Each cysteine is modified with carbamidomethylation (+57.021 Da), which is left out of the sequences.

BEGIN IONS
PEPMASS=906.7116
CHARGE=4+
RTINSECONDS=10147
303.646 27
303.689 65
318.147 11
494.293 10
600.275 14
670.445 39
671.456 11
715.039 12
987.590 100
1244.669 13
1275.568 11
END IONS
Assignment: DLWNALSTASGKDVASFMDAWLEQPGYPLVTLK
Reliability: 60%
Peak annotations:
ion	m/z
y9++	494.293
b5	600.275
y6	670.445
y9	987.590
y11	1244.669

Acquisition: Material from Streptococcus mutans serotype C was analysed. Recorded for this sample: material: cytoplasmic membrane; medium: Terleckyj defined medium; genotype: wild type. Digestion protease: trypsin. MS instrument: Q Exactive HF.